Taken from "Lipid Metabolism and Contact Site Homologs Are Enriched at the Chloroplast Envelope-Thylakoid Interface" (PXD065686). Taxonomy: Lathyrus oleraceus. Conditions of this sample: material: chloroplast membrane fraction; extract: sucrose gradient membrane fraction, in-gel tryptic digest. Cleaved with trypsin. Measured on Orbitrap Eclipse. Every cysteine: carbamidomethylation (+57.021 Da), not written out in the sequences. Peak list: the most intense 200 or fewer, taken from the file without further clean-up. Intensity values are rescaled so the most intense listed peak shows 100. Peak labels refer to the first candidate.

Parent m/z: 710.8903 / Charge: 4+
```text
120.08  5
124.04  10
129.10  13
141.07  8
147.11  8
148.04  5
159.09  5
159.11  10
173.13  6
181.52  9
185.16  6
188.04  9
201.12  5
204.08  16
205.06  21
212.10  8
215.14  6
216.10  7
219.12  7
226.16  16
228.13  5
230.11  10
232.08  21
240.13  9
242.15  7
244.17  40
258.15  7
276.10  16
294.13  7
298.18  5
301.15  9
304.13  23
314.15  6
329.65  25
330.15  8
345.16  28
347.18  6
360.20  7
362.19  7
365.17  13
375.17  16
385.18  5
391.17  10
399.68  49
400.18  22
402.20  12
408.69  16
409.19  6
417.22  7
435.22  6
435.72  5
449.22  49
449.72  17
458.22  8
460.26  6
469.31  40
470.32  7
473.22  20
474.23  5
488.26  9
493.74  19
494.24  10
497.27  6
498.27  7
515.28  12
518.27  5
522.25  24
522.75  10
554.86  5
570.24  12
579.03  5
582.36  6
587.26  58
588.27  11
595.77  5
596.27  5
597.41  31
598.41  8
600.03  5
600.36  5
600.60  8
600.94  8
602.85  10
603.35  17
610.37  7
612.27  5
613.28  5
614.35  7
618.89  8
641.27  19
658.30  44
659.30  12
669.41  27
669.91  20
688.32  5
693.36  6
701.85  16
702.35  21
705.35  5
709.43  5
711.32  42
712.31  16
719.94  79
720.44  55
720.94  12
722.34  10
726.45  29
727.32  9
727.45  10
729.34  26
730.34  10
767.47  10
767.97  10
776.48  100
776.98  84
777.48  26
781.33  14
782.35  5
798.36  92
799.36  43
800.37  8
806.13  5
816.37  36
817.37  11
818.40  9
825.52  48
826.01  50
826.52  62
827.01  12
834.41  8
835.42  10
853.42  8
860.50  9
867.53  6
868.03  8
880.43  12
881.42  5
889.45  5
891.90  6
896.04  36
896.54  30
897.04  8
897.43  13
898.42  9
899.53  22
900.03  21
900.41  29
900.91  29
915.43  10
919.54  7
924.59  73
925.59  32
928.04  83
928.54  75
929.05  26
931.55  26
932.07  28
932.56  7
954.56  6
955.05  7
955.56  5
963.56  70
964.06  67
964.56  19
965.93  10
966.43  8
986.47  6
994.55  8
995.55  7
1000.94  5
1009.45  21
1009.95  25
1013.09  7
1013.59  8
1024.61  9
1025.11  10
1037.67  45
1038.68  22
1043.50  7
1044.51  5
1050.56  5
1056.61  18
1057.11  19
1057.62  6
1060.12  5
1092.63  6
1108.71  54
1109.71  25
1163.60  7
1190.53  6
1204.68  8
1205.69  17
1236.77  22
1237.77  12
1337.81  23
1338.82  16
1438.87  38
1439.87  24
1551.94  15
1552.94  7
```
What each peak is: 147.11 y1 +K, 244.17 y2 +P, 469.31 y4 +PK, 597.41 y5 +K, 726.45 y6 +E, 825.52 y7 +V, 924.59 y8 +V, 1037.67 y9 +I, 1108.71 y10 +A, 554.86 y10²⁺, 1236.77 y11 +Q, 618.89 y11²⁺, 1337.81 y12 +T, 669.41 y12²⁺, 1438.87 y13 +T, 719.94 y13²⁺, 1551.94 y14 +L, 776.48 y14²⁺, 899.53 y16²⁺ +M(ox)V, 600.03 y16³⁺, 928.04 y17²⁺ +G, 963.56 y18²⁺ +A, 1013.09 y19²⁺ +V, 1056.61 y20²⁺ +S, 232.08 b2 +CA, 345.16 b3 +L, 473.22 b4 +Q, 587.26 b5 +N, 658.30 b6 +A, 729.34 b7 +A, 816.37 b8 +S, 915.43 b9 +V, 986.47 b10 +A, 1043.50 b11 +G, 1190.53 b12 +M(ox), 129.10 y1-H2O, 226.16 y2-H2O, 767.47 y14-H2O²⁺, 767.97 y14-NH3²⁺, 867.53 y16-CH4SO²⁺, 896.04 y17-CH4SO²⁺, 919.54 y17-NH3²⁺, 954.56 y18-H2O²⁺, 1024.61 y20-CH4SO²⁺, 570.24 b5-NH3, 641.27 b6-NH3, 798.36 b8-H2O, 897.43 b9-H2O, 204.08 a2, 205.06 int GM(ox), 212.10 int TQ-H2O, 215.14 int LT, 228.13 int VAG, 230.11 int TQ, 240.13 int EK-H2O, 242.15 int LQ, 258.15 int EK, 276.10 int AGM(ox), 301.15 int TQA, 304.13 int GM(ox)V, 360.20 int M(ox)VL, 375.17 int VAGM(ox), 385.18 int QNAA, 402.20 int TTQA, 417.22 int GM(ox)VL, 470.32 y4 iso1, 474.23 b4 iso1, 588.27 b5 iso1, 598.41 y5 iso1, 600.36 y16³⁺ iso1, 659.30 b6 iso1, 669.91 y12²⁺ iso1, 720.44 y13²⁺ iso1, 720.94 y13²⁺ iso2, 727.45 y6 iso1, 730.34 b7 iso1, 776.98 y14²⁺ iso1, 777.48 y14²⁺ iso2, 799.36 b8-H2O iso1, 800.37 b8-H2O iso2, 817.37 b8 iso1, 868.03 y16-CH4SO²⁺ iso1, 896.54 y17-CH4SO²⁺ iso1, 897.04 y17-CH4SO²⁺ iso2, 900.03 y16²⁺ iso1, 925.59 y8 iso1, 928.54 y17²⁺ iso1, 929.05 y17²⁺ iso2, 955.05 y18-H2O²⁺ iso1, 955.56 y18-H2O²⁺ iso2, 964.06 y18²⁺ iso1, 964.56 y18²⁺ iso2, 1013.59 y19²⁺ iso1, 1025.11 y20-CH4SO²⁺ iso1, 1038.68 y9 iso1, 1044.51 b11 iso1, 1057.11 y20²⁺ iso1, 1057.62 y20²⁺ iso2, 1109.71 y10 iso1, 1237.77 y11 iso1, 1338.82 y12 iso1, 1439.87 y13 iso1, 1552.94 y14 iso1
Matches: {"CALQNAASVAGM(ox)VLTTQAIVVEKPKPK": "confident"}
Modifications: oxidation on M12
Theoretical neutral mass: 2839.5300 Da
Cleavages seen: 24 of 26
Species: Pisum sativum
Precursor neutral mass: 2839.532 Da
Residues whose order the peaks leave open: C1-A2, P24-K25